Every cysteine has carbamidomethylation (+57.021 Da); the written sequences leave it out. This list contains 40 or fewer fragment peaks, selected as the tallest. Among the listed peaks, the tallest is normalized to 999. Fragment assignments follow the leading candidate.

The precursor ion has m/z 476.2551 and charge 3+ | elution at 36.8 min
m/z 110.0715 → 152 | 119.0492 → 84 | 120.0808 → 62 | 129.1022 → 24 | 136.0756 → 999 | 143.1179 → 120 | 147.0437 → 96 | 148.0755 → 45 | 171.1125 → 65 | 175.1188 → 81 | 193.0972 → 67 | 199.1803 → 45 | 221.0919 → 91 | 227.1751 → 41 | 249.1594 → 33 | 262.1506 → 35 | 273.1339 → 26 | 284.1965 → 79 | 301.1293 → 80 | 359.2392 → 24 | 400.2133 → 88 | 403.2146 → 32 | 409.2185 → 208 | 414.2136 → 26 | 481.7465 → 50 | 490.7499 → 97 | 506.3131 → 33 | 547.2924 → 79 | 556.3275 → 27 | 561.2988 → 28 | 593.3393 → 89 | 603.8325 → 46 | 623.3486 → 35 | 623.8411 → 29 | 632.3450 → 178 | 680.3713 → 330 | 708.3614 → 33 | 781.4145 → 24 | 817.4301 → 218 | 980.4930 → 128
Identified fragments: 136.0756 is immonium Y | 680.3713 is y6 | 817.4301 is y7 | 409.2185 is y7^2 | 632.3450 is y11^2 | 110.0715 is immonium H | 980.4930 is y8 | 143.1179 is GL-CO internal | 490.7499 is y8^2 | 221.0919 is b2 | 593.3393 is y5 | 400.2133 is y7-H2O^2 | 175.1188 is y1 | 301.1293 is YH internal | 547.2924 is y9^2 | 284.1965 is GLL internal | 193.0972 is a2 | 171.1125 is GL internal | 120.0808 is immonium F | 481.7465 is y8-H2O^2 | 603.8325 is y10^2 | 199.1803 is LL-CO internal | 227.1751 is LL internal | 506.3131 is y4 | 273.1339 is YH-CO internal | 414.2136 is LYH internal | 359.2392 is y3
Proposed peptide: YGLLYHSSFLAR (very strong)
Mods: none | Elemental formula: C68H99N17O17 | Calculated monoisotopic mass: 1425.7405 Da | Mass error: +2.1 ppm | Intensity explained: 87% | Cleavages seen: 10 of 11 | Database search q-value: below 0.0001 | Species: Nezara viridula | Precursor neutral mass: 1425.743 Da

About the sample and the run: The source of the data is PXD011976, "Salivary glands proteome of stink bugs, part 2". The biological material was derived from Nezara viridula. Conditions of this sample: material: salivary glands; sex and stage: mature female; extract: soluble protein extract, trypsin digest. Cleaved with trypsin. The experiment used Q Exactive Plus as its mass spectrometer.